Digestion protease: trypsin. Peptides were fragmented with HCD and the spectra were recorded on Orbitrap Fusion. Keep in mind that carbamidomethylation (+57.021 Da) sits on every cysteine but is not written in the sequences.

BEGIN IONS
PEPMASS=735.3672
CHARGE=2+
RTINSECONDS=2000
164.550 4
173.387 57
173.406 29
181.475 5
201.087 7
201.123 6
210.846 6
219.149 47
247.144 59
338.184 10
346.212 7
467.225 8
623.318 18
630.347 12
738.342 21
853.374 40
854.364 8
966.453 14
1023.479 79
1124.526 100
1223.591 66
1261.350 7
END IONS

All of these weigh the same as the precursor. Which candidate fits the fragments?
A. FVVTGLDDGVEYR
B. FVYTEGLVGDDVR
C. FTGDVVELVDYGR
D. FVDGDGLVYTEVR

Candidate A. The counts of b and y ions that match are 11 for A, 2 for B, 0 for C and 3 for D.

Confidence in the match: 99%
Matched peaks: 338.184 [y2+], 467.225 [y3+], 623.318 [y5+], 738.342 [y6+], 853.374 [y7+], 966.453 [y8+], 1023.479 [y9+], 1124.526 [y10+], 1223.591 [y11+], 247.144 [b2+], 346.212 [b3+], 219.149 [a2+], 201.123 [internal VT]